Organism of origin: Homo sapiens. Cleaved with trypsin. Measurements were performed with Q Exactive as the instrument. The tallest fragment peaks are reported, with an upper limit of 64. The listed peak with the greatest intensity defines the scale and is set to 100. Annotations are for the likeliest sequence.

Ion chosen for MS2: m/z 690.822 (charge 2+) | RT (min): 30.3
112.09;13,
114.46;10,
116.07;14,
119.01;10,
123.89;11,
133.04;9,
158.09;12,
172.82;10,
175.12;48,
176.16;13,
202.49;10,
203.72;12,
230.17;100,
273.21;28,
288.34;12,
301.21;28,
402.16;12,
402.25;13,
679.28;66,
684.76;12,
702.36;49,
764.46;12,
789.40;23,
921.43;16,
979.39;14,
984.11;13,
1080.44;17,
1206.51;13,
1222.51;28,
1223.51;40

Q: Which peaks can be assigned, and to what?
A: 175.12 = y1 +R, 679.28 = y5, 979.39 = y8 +GQD, 1080.44 = y9 +T, 301.21 = b1 +(tmt)-A, 402.25 = b2 +T, 702.36 = b5 +GQD, 789.40 = b6 +S, 158.09 = y1-NH3, 273.21 = a1, 402.16 = int(TGQD), 112.09 = R-NH3 immonium, 133.04 = C(cam) immonium, 230.17 = whole tag

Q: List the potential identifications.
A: (tmt)-ATGQDSC(cam)QER
Reliability: 99%

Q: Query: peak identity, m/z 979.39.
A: m/z 979.39 is y8: the last 8 residues (GQDSCQER), charge 1+.

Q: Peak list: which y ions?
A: y1, y5, y8 and y9.